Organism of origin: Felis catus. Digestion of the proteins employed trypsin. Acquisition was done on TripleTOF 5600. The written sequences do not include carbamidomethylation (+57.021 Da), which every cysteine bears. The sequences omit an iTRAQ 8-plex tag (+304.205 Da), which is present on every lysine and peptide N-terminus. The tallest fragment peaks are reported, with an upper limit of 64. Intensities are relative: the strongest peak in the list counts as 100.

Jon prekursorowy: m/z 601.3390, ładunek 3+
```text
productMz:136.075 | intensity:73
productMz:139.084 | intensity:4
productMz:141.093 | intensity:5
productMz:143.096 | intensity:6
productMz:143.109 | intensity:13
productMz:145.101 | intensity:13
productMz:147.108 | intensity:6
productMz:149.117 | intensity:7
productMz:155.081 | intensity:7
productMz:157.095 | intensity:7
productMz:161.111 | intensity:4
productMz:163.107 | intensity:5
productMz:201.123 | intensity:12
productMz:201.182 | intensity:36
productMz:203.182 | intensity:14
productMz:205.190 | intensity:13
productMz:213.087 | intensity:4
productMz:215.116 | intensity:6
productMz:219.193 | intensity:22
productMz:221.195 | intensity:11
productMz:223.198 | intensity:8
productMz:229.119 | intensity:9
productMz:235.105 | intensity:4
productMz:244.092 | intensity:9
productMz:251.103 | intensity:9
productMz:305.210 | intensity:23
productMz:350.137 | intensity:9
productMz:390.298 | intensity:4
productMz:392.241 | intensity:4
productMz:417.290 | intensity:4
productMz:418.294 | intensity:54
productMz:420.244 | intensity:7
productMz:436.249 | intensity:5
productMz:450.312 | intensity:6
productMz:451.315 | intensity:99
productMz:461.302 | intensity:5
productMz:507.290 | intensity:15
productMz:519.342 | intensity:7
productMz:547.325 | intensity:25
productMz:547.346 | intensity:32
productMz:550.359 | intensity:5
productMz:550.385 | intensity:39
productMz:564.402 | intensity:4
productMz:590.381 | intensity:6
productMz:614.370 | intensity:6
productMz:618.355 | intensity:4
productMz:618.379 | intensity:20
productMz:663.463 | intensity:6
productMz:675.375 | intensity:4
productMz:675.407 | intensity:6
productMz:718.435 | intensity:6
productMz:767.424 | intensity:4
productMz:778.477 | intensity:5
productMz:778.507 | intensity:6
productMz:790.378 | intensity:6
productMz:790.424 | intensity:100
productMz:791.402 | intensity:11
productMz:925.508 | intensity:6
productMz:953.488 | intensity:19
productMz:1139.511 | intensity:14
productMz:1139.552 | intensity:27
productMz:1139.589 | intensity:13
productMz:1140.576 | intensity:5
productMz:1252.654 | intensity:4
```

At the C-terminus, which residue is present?
The residue is lysine (K).

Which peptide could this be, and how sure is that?
LEAGDYADLVK, confident

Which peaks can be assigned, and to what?
136.075  immonium Y
201.123  internal-DL-CO
229.119  internal-DL
235.105  internal-YA
244.092  internal-AGD
305.210  cleaved tag
350.137  internal-DYA
390.298  a1
418.294  b1
451.315  y1
519.342  a2
547.346  b2
550.385  y2
590.381  a3
618.379  b3
663.463  y3
675.407  b4
778.507  y4
790.424  b5
953.488  b6
1139.552  b8
1252.654  b9

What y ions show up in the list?
y1, y2, y3 and y4.

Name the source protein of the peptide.
TOG domain-containing protein (CKAP5, A0ABI7XVF3), residues 312 to 322.

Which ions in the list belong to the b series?
b1, b2, b3, b4, b5, b6, b8 and b9.